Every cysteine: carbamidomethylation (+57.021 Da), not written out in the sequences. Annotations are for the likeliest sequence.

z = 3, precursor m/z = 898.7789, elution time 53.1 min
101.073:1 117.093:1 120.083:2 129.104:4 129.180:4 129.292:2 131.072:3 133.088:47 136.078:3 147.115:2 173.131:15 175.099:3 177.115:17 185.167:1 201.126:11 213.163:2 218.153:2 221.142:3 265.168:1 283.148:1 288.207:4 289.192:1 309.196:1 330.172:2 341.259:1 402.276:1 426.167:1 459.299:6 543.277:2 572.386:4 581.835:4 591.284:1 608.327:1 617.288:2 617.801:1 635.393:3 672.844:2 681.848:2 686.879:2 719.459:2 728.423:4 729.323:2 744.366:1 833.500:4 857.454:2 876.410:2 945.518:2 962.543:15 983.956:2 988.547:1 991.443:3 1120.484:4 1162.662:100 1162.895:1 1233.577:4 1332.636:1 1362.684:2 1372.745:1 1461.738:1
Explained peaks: {"y1+ +K": 147.115, "y4+ +HQM": 543.277, "y7+ +FGE": 876.410, "y8+ +D": 991.443, "y9+ +E": 1120.484, "y10+ +L": 1233.577, "y10++": 617.288, "y11+ +V": 1332.636, "y17++": 983.956, "b3+ +KIV": 341.259, "b6+ +CNL": 728.423, "b8+ +PY": 988.547, "b12+": 1362.684, "b12++": 681.848, "b13+ +V": 1461.738, "y1-H2O+": 129.104, "b11-H2O++": 608.327, "b12-H2O++": 672.844, "immonium Q": 101.073, "immonium F": 120.083, "immonium Y": 136.078}
First choice: KIVCNLPYSGTEVLEDFGEHQMK [90%]
Mods: only the fixed ones; Formula: C118H184N30O38S2; Theoretical neutral mass: 2693.2829 Da; Error: +11.8 ppm; Bonds covered: 10 of 22; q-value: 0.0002; Protein's organism: Carnobacterium maltaromaticum; Neutral mass: 2693.315 Da; Order taken from the database: K1-V3, C4-L6, P7-Y8, S9-E12, F17-E19, H20-M22

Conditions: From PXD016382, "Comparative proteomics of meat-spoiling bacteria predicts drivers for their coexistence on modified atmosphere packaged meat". Recorded for this sample: material: bacterial cells; medium: meat simulation medium; time: exponential growth phase. Protease: trypsin. Tandem mass spectra were obtained on Q Exactive HF-X by means of HCD fragmentation.